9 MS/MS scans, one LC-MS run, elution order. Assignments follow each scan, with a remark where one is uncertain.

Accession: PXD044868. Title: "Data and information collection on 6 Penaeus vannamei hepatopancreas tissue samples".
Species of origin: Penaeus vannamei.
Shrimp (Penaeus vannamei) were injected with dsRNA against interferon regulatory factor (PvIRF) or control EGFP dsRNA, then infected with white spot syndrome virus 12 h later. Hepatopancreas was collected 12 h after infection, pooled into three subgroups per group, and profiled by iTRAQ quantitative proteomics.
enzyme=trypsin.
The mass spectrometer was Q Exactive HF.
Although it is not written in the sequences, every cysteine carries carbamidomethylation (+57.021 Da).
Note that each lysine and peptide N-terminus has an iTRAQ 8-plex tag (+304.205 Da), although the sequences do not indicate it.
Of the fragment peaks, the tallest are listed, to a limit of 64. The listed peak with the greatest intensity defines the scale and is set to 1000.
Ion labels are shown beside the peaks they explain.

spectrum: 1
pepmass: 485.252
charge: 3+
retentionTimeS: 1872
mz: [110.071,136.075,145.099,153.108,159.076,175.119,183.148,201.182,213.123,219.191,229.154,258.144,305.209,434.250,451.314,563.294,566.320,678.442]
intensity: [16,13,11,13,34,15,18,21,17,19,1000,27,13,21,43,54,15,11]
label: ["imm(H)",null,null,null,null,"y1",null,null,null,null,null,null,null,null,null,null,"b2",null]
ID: FNVSNHFER (prob. 0.40)

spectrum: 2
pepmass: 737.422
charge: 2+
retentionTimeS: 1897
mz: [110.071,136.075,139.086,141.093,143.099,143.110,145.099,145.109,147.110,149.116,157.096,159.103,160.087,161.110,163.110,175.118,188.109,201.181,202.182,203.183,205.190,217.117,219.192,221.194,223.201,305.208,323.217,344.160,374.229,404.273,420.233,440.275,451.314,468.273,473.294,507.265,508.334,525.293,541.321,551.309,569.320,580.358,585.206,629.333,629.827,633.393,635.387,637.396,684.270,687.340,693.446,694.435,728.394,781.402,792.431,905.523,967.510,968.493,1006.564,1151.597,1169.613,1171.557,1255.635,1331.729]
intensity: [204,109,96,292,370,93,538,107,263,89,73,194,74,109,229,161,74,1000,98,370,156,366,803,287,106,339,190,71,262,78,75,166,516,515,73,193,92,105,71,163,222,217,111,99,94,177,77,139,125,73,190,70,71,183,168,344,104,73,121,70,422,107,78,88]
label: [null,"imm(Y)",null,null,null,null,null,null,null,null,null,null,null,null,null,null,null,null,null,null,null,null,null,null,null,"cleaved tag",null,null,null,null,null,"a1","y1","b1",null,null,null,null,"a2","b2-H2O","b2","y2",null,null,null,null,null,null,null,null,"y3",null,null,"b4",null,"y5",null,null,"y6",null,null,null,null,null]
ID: YTPDLEK (prob. 0.70)

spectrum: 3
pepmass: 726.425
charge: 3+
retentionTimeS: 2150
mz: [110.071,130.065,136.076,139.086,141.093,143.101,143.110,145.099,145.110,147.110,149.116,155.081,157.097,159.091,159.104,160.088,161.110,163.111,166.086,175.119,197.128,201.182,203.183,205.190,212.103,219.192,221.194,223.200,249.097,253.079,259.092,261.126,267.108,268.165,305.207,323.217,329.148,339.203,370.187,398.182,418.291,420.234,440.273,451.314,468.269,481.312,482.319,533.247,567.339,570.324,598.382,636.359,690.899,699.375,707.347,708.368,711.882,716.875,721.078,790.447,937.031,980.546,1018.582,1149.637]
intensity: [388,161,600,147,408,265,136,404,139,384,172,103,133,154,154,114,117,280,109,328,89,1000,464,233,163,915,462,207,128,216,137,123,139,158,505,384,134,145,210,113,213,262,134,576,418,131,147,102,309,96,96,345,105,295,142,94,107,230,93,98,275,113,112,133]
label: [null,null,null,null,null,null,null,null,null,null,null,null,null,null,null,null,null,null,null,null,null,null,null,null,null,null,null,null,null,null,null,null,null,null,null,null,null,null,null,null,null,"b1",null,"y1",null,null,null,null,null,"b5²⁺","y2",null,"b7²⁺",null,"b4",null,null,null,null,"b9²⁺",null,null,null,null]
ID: DTADKIQQAFK (prob. 0.75)

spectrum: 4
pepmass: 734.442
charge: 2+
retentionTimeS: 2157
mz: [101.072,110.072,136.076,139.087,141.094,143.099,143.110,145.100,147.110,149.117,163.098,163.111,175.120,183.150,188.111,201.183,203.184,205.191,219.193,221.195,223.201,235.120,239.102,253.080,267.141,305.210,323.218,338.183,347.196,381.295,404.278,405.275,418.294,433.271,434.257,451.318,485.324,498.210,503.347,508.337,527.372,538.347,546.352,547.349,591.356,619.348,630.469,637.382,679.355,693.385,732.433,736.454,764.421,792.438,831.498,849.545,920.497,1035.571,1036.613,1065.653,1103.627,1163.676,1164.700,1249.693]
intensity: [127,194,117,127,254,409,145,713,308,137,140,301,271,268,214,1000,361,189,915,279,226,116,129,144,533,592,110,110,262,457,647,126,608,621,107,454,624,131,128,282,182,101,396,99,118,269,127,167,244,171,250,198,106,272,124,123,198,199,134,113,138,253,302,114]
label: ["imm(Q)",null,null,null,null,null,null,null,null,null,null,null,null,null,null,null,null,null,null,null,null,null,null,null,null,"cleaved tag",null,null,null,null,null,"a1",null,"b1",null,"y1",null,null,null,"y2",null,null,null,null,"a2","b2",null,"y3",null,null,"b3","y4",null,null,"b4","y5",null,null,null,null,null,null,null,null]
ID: QWIVEGK (prob. 0.85)
Mods: only the fixed ones
From protein: Prostaglandin reductase 1 (C7M84_006549, A0A423TER0)
Position in protein: 299-305

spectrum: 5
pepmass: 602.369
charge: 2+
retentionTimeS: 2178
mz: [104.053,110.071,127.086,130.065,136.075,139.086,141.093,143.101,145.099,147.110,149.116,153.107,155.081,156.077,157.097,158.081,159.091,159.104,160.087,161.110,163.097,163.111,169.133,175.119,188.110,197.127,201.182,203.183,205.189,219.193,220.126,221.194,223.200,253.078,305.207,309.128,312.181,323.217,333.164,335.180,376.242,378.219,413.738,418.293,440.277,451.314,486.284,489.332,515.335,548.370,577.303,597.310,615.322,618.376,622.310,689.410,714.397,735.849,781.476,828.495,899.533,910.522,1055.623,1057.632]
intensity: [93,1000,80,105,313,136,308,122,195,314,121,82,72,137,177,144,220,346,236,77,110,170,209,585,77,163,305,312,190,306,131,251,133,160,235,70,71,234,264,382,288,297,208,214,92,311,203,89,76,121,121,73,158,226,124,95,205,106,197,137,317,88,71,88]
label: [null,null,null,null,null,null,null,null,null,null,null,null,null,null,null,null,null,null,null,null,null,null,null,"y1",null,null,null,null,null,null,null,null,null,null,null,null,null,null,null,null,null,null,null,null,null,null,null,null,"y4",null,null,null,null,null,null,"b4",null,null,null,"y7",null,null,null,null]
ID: AAIEVLQR (prob. 0.40); LAEALQVR (prob. 0.15)
Different peptides fit this precursor.

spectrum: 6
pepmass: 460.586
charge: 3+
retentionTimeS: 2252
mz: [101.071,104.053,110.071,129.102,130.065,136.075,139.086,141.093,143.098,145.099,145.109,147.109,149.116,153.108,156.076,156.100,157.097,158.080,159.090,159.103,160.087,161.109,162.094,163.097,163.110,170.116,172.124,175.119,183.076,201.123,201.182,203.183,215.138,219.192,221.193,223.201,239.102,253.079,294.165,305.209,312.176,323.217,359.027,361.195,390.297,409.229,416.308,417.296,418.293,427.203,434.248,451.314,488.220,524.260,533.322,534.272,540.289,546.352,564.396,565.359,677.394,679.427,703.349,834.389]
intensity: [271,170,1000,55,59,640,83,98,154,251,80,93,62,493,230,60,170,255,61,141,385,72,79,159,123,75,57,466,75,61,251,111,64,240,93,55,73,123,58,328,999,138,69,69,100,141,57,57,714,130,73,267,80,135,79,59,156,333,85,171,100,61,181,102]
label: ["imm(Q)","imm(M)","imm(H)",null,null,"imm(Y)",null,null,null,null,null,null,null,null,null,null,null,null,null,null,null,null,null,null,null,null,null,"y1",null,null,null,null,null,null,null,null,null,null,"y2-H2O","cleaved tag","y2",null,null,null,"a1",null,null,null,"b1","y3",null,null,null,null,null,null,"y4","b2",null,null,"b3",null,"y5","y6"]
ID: IQMYIDHR (prob. 0.98)
Mods: only the fixed ones
From protein: Beta-lactamase-like protein 2 homolog (C7M84_016984, A0A3R7LUX8)
Position in protein: 182-189

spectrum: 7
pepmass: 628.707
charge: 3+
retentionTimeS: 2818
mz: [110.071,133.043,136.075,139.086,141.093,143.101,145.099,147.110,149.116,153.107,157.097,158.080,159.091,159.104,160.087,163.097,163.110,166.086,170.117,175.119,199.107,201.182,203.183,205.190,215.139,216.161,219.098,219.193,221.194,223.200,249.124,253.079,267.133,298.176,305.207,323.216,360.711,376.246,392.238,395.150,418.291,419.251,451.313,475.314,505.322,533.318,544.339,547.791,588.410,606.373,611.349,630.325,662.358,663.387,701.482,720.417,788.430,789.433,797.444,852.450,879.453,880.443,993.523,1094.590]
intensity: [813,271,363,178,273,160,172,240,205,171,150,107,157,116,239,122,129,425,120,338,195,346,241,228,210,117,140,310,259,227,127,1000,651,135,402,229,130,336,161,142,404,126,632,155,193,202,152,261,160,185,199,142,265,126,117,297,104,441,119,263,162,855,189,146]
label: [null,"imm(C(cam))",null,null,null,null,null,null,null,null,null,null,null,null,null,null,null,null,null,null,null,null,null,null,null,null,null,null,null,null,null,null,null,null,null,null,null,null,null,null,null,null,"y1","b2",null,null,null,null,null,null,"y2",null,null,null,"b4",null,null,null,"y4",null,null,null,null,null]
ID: GILISEAVSVCK (prob. 0.75)

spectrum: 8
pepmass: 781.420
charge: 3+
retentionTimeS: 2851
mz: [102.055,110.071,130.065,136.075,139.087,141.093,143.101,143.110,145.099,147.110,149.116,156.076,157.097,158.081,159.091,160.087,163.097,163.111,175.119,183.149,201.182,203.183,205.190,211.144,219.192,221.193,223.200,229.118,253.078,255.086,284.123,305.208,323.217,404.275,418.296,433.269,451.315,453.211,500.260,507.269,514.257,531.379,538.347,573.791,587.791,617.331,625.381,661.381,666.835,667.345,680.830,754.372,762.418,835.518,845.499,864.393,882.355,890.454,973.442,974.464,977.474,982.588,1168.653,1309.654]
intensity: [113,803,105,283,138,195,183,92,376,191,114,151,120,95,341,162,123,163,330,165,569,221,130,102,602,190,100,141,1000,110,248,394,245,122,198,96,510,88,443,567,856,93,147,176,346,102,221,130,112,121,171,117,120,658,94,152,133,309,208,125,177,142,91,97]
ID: unassigned

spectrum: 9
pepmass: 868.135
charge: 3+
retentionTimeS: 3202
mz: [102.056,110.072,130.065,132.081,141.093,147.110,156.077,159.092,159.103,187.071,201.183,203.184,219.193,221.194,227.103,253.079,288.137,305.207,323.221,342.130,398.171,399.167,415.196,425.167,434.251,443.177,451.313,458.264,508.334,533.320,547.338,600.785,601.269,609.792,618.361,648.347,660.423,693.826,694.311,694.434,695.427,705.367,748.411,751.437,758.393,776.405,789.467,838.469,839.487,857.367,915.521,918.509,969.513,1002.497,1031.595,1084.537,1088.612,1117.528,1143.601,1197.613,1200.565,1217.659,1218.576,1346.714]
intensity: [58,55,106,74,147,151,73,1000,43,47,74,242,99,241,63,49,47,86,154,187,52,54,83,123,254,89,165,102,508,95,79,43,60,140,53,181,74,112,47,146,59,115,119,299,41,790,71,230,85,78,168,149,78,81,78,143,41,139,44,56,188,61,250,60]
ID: unknown